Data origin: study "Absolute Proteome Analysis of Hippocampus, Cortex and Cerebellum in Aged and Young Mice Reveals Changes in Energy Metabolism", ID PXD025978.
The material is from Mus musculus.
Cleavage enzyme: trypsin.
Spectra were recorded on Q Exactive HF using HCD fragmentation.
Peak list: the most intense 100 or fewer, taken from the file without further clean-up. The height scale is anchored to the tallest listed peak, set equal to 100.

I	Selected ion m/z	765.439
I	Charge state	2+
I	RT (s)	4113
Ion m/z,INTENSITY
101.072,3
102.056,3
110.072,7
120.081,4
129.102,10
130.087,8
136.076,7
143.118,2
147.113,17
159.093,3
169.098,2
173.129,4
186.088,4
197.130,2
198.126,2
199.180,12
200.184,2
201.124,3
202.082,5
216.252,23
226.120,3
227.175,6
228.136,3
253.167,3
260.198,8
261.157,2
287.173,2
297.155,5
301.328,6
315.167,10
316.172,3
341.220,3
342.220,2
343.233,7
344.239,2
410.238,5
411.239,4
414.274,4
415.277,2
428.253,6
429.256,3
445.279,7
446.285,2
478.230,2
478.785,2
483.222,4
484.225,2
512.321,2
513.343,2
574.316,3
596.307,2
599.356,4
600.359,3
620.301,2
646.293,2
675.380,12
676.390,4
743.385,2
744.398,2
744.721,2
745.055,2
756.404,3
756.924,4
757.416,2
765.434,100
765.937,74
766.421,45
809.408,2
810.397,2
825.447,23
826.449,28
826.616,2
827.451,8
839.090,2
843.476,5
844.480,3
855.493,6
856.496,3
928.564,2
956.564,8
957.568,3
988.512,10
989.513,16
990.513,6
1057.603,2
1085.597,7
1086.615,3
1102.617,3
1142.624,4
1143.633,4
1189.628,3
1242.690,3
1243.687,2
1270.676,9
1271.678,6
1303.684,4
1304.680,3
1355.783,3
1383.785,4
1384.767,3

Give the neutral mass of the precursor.
Applying (m/z − 1.00728) × 2 yields 1528.863 Da.

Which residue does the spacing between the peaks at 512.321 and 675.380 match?
They sit 163.059 apart, and that matches tyrosine (Y) (residue mass 163.063).

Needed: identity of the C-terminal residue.
K = lysine.

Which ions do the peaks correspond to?
147.11 (y1 +K) | 260.20 (y2 +L) | 445.28 (y4 +GQ) | 574.32 (y5 +E) | 855.49 (y8 +PAL) | 428.25 (y8^2) | 512.32 (b4) | 675.38 (b5 +Y) | 843.48 (b7 +PA) | 956.56 (b8 +L) | 478.79 (b8^2) | 1085.60 (b9 +E) | 1142.62 (b10 +G) | 1270.68 (b11 +Q) | 1383.79 (b12 +L) | 129.10 (y1-H2O) | 130.09 (y1-NH3) | 1242.69 (y11-H2O) | 253.17 (b2-NH3) | 825.45 (b7-H2O) | 826.45 (b7-NH3) | 928.56 (a8) | 1057.60 (a9) | 756.92 (precursor-NH3^2) | 169.10 (internal-PA) | 186.09 (internal-GQ) | 596.31 (internal-PALEGQ) | 101.07 (immonium Q) | 102.06 (immonium E) | 136.08 (immonium Y) | 446.29 (y4 M+1) | 827.45 (b7-NH3 M+1) | 844.48 (b7 M+1) | 856.50 (y8 M+1) | 957.57 (b8 M+1) | 1143.63 (b10 M+1) | 1243.69 (y11-H2O M+1) | 1271.68 (b11 M+1)

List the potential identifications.
* LRELYPALEGQLK	99%

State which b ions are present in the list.
b4, b5, b7, b8, b9, b10, b11 and b12.

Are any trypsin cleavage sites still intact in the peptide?
Yes: after R2 (1 in all).